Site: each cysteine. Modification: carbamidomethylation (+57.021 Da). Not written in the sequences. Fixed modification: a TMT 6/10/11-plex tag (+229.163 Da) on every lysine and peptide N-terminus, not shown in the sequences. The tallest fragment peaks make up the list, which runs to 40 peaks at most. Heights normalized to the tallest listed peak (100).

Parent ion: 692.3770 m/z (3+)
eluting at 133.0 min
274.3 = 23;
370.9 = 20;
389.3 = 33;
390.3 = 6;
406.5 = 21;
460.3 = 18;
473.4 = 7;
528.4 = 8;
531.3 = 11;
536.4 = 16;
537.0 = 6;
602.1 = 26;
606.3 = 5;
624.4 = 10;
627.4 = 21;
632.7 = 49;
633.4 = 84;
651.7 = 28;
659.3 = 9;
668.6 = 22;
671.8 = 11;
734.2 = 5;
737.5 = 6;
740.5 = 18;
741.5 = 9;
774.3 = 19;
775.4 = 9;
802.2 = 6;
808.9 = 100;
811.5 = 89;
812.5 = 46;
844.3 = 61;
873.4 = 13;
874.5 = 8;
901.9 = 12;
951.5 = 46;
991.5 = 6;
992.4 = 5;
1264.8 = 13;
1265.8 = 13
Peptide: AINVLAPYMVDQAADVR
Match confidence: 99%
Molecular formula: C89[13C]4H152N23[15N]O27S | Explained intensity: 77% | Taxon: Paratrimastix pyriformis | Precursor neutral mass: 2074.109 Da
Explained peaks:
- 274.3: y2+
- 370.9: b5++
- 389.3: y3+
- 390.3: y3+ 13C
- 406.5: b6++
- 460.3: y4+
- 528.4: b3+
- 531.3: y5+
- 536.4: b8++
- 602.1: b9++
- 627.4: b4+
- 632.7: y11++
- 651.7: b10++
- 659.3: y6+
- 668.6: y12++
- 740.5: b5+
- 741.5: b5+ 13C
- 774.3: y7+
- 775.4: y7+ 13C
- 808.9: b13++
- 811.5: b6+
- 812.5: b6+ 13C
- 844.3: b14++
- 873.4: y8+
- 874.5: y8+ 13C
- 901.9: b15++
- 1264.8: y11+

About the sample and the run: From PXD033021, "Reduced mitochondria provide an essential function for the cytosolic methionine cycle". Sample from Paratrimastix pyriformis. Sample details: material: cells; tmt channels: differential centrifugation subcellular fractions (LOPIT). The peptides result from digestion with trypsin. MS2 spectra: CID, acquired on Orbitrap Fusion. Fragment m/z values are accurate only to about 0.5.